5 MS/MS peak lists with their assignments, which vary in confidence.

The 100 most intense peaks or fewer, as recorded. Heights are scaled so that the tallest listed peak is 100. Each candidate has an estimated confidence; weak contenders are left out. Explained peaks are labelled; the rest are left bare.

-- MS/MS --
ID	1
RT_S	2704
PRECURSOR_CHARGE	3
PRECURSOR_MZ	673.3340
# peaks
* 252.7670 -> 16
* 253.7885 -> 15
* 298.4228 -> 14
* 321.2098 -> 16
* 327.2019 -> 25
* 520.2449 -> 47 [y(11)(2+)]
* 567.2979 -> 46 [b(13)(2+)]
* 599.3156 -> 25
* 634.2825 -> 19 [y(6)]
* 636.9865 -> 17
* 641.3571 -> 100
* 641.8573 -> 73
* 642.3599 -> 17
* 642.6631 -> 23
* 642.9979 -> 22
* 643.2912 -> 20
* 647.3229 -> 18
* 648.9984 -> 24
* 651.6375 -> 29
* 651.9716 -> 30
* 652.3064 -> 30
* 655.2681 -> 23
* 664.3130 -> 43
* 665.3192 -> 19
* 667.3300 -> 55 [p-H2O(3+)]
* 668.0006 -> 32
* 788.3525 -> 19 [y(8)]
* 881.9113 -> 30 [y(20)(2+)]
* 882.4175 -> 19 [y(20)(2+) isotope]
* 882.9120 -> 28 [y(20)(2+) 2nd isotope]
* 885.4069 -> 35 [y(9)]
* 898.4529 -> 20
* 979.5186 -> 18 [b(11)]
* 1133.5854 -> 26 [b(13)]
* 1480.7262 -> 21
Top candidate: VRPGGMPGLGGPGPGPGASEDR [low]
Observed mass: 2016.980 Da

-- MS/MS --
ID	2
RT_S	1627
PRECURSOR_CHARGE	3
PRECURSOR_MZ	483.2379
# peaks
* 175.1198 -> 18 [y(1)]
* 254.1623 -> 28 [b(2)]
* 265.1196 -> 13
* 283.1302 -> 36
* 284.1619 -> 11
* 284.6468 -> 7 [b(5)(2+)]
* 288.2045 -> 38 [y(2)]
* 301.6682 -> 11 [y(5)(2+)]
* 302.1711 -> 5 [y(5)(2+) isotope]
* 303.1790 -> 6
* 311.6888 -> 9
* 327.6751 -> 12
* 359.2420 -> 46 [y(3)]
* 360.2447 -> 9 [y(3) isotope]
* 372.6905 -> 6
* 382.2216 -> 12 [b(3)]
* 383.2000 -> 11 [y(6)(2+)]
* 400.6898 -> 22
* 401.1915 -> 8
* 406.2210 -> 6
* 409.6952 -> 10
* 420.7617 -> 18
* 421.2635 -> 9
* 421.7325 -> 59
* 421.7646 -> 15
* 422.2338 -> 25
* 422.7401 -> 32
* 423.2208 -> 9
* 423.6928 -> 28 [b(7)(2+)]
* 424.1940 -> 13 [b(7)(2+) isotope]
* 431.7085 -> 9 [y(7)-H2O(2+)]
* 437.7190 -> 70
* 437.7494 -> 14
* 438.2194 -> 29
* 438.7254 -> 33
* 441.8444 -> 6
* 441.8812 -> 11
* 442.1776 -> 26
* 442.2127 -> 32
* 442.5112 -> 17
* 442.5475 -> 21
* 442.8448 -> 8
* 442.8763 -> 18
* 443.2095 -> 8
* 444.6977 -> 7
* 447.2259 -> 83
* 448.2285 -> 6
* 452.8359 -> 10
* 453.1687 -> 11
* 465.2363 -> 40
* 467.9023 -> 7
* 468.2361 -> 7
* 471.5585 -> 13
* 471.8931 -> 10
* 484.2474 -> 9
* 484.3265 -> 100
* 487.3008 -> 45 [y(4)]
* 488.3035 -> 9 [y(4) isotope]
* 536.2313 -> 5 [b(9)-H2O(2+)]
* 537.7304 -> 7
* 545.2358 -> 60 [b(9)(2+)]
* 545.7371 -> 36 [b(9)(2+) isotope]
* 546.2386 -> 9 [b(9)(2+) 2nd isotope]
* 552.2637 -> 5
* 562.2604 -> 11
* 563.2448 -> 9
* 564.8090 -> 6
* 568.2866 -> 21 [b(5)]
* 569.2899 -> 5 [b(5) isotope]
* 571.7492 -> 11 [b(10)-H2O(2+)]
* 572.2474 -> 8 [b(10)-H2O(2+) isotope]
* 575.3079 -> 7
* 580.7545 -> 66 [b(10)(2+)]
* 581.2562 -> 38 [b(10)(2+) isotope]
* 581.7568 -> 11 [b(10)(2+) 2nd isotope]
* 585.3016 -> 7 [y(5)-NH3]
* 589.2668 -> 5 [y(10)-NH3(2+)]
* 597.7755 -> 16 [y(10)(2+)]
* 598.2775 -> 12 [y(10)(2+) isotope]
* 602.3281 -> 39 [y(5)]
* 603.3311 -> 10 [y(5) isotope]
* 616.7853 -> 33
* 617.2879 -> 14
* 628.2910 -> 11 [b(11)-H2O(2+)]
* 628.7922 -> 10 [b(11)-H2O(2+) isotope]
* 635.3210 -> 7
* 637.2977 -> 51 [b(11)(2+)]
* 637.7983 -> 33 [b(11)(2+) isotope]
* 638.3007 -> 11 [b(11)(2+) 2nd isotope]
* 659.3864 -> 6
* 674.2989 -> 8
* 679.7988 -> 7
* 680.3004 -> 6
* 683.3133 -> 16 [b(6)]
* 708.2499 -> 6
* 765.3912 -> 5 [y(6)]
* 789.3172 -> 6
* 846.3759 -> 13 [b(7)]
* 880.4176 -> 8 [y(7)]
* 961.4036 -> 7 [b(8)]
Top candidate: RPQGES[+27.9949]YDQAIR [fairly high]
Theoretical neutral mass: 1446.6852 Da; Precursor mass error: +4.6 ppm; Explained intensity: 44%; Observed mass: 1446.692 Da; Order not shown by the fragments: R1-P2, G4-E5

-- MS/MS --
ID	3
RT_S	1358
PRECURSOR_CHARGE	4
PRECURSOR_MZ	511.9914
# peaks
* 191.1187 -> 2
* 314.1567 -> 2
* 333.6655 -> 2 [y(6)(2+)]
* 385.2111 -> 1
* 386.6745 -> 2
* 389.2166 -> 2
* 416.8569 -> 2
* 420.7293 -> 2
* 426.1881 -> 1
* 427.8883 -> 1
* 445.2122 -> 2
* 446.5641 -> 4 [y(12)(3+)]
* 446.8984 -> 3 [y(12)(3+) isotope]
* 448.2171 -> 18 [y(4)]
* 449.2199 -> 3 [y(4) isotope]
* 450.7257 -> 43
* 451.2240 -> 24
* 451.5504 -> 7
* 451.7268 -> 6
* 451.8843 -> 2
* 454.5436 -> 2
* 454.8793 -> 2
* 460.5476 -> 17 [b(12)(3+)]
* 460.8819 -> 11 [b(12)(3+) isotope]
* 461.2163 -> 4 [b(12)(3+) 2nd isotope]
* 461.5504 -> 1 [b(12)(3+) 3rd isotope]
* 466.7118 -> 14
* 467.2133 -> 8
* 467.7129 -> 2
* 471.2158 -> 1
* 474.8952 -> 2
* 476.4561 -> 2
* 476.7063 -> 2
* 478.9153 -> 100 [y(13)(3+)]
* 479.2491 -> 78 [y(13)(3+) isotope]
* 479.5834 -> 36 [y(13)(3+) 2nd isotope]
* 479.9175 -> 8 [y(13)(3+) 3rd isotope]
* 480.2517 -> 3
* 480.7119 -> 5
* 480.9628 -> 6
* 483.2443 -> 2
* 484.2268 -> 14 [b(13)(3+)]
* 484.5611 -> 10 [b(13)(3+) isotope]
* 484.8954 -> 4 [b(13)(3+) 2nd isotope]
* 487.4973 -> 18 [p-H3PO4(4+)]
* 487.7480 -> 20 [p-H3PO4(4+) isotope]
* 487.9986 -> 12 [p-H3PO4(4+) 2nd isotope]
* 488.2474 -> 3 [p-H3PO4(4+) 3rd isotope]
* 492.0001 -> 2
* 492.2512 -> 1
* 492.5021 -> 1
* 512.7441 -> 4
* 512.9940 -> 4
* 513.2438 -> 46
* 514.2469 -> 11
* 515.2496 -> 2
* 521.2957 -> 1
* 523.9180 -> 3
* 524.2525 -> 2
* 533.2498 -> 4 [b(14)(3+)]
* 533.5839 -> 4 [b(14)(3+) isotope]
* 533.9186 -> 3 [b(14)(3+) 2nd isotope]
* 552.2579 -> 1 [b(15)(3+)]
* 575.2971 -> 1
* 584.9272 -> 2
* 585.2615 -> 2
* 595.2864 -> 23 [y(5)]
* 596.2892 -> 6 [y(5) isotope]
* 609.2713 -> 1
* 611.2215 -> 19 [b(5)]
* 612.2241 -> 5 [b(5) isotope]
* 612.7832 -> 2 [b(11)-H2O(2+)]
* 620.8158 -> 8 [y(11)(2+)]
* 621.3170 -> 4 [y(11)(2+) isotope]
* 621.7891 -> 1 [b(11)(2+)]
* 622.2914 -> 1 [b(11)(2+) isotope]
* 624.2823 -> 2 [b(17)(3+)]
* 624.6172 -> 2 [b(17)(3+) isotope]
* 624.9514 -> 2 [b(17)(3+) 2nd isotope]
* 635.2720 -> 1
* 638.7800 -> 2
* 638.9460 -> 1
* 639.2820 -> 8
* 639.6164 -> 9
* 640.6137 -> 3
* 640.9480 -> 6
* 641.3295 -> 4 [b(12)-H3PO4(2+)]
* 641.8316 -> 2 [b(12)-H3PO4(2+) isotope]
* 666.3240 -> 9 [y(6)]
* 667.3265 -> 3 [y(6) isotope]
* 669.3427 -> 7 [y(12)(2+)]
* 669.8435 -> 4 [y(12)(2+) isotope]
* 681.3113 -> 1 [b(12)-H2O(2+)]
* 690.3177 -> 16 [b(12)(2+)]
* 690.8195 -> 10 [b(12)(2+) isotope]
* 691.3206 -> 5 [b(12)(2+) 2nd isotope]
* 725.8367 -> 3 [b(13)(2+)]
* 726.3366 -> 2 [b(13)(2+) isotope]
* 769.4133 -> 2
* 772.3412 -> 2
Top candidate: SGRET[+79.9663]PPPRPSHAFGSER [medium] / S[+79.9663]GRETPPPRPSHAFGSER [very low]
These differ only in where the modification sits.
From protein: Paternally-expressed gene 3 protein (Peg3, Q3URU2); Observed mass: 2043.936 Da

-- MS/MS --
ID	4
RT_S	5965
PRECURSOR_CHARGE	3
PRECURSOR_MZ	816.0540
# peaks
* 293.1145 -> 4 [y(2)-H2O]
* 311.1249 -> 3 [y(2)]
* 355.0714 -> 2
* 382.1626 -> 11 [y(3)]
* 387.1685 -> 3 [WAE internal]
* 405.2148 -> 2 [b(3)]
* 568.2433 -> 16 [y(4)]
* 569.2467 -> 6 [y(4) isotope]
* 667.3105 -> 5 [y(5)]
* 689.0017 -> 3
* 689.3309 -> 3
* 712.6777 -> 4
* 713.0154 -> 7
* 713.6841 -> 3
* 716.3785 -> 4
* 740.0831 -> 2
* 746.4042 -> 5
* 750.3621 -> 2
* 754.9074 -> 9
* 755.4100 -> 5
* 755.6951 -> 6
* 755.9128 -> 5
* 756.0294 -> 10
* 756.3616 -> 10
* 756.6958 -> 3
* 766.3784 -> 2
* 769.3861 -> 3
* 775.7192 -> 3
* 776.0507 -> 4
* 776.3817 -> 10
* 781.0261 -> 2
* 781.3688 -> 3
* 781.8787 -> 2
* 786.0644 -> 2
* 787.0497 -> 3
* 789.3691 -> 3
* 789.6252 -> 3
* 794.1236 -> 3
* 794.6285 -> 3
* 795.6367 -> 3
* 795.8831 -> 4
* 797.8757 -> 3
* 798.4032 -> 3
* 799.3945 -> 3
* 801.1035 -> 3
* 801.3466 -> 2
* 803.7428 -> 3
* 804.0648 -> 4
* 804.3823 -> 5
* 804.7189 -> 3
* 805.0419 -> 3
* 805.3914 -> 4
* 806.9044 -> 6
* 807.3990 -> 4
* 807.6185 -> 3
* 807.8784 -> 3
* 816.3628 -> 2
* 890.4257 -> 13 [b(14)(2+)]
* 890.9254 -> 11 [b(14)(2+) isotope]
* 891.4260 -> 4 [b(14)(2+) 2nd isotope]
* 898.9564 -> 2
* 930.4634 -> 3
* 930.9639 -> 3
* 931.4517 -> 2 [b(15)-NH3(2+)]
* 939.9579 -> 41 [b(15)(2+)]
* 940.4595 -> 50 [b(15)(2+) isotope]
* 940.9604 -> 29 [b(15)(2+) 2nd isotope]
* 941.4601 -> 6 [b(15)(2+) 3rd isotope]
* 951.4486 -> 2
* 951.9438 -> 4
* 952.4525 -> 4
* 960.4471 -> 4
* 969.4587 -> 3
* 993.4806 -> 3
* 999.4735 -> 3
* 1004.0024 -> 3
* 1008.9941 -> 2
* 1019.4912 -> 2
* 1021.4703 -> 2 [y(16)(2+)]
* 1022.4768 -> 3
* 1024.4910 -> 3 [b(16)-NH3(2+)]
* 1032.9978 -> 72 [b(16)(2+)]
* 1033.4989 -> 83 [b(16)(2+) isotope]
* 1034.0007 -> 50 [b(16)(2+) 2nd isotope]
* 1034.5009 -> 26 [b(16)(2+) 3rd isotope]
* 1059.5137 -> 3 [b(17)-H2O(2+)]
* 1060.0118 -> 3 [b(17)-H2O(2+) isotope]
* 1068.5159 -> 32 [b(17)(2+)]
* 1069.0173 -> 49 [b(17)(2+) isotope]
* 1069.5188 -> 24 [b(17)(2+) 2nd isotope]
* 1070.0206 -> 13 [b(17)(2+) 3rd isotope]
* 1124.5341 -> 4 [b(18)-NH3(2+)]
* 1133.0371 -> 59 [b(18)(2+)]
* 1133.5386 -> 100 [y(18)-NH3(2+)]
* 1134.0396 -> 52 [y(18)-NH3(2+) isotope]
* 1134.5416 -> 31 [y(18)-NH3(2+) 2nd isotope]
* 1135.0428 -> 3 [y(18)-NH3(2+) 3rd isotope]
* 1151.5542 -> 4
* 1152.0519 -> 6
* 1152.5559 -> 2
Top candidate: YIQPWESEFIDSQRVWAEY [fairly high]
Theoretical neutral mass: 2445.1277 Da; Precursor mass error: +5.1 ppm; Explained intensity: 77%; From protein: Pre-mRNA-processing-splicing factor 8 (Prpf8, Q99PV0); Observed mass: 2445.140 Da; Termini: one end was not made by the enzyme; Order not shown by the fragments: Y1-Q3, P4-R14

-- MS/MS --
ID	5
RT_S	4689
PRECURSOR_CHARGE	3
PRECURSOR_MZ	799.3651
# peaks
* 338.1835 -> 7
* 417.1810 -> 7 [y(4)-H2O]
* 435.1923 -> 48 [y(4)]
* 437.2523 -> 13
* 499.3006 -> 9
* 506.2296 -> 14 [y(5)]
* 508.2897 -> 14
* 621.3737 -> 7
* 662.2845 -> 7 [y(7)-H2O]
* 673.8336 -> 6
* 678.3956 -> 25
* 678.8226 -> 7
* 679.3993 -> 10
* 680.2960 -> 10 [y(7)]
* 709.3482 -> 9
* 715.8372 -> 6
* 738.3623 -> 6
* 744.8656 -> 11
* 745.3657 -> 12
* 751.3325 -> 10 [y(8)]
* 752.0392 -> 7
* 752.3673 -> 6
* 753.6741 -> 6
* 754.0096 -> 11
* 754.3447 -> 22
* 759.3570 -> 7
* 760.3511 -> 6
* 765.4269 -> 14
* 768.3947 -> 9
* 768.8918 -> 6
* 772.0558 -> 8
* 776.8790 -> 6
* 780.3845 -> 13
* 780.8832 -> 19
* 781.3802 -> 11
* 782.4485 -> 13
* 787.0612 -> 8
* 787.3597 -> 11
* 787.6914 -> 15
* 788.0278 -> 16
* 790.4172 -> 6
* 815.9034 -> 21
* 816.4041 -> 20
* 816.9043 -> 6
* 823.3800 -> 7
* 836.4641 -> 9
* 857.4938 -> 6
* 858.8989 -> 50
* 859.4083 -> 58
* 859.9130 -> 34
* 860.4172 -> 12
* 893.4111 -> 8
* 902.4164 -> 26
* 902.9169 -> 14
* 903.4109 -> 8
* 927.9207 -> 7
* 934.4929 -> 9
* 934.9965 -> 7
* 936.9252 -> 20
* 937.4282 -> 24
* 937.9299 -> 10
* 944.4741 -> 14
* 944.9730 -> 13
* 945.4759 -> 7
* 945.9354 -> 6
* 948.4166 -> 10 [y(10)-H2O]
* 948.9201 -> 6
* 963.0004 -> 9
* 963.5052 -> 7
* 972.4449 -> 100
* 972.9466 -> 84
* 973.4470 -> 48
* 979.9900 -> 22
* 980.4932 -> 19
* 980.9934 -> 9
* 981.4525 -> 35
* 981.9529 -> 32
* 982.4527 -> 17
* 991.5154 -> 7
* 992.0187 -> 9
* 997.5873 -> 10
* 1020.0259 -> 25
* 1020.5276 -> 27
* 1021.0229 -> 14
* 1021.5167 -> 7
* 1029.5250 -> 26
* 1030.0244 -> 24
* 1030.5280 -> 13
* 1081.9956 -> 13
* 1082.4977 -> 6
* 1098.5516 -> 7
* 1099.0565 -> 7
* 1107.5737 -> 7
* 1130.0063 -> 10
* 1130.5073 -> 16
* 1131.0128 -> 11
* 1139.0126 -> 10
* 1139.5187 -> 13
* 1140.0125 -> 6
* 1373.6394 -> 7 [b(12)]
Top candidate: FPPPQELSQDSFGSQASSAPSMT [fairly high]
Theoretical neutral mass: 2395.0638 Da; Precursor mass error: +4.0 ppm; Explained intensity: 7%; From protein: AT-rich interactive domain-containing protein 1A (Arid1a, A2BH40); Observed mass: 2395.073 Da; Termini: one end was not made by the enzyme; Order not shown by the fragments: F1-F12, G13-Q15, P20-T23

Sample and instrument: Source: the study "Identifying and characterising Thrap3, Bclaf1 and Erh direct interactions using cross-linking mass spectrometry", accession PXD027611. Sampled organism(s): Mus musculus. Sample details: strain: mouse embryonic stem cells; material: nuclear extract; treatment: DSSO cross-linking; extract: anti-ARID1A immunoprecipitation, high-pH reversed-phase fractionated. Proteins were subjected to digestion with trypsin. Acquisition: CID on Orbitrap Fusion Lumos.